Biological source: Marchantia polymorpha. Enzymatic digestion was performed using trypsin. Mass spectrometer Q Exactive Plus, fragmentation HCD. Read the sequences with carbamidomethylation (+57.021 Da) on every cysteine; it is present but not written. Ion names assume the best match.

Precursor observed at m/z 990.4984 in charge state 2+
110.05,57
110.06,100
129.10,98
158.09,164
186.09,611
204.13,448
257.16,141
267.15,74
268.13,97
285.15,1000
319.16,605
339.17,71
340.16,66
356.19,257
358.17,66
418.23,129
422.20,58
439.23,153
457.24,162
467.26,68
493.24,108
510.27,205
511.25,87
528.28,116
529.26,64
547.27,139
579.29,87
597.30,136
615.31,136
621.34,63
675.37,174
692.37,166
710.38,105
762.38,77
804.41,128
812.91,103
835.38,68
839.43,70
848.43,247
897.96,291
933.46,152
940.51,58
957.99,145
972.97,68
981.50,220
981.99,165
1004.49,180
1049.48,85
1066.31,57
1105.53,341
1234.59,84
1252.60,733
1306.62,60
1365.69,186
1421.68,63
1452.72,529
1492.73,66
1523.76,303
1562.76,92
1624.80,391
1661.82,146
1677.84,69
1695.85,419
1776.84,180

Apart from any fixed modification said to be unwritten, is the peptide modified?
Yes, this peptide has deamidation on N17.

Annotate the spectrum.
| m/z | ion |
|---|---|
| 204.13 | y2 +GK |
| 319.16 | y3 +N[Deamidated] |
| 418.23 | y4 +V |
| 547.27 | y5 +E |
| 675.37 | y6 +K |
| 804.41 | y7 +E |
| 933.46 | y8 +E |
| 1004.49 | y9 +A |
| 1105.53 | y10 +T |
| 1252.60 | y11 +F |
| 1365.69 | y12 +I |
| 1452.72 | y13 +S |
| 1523.76 | y14 +A |
| 762.38 | y14++ |
| 1624.80 | y15 +T |
| 812.91 | y15++ |
| 1695.85 | y16 +A |
| 848.43 | y16++ |
| 897.96 | y17++ +V |
| 186.09 | b2 +NA |
| 285.15 | b3 +V |
| 356.19 | b4 +A |
| 457.24 | b5 +T |
| 528.28 | b6 +A |
| 615.31 | b7 +S |
| 1562.76 | b15 |
| 1661.82 | b16 +V |
| 129.10 | y1-H2O |
| 529.26 | y5-H2O |
| 1234.59 | y11-H2O |
| 1677.84 | y16-H2O |
| 267.15 | b3-H2O |
| 268.13 | b3-NH3 |
| 339.17 | b4-NH3 |
| 439.23 | b5-H2O |
| 510.27 | b6-H2O |
| 511.25 | b6-NH3 |
| 597.30 | b7-H2O |
| 710.38 | b8-H2O |
| 158.09 | a2 |
| 257.16 | a3 |
| 981.50 | precursor-H2O++ |
| 981.99 | precursor-NH3++ |

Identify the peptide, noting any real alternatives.
NAVATASIFTAEEKEVN[Deamidated]GK
Reliability: 0.99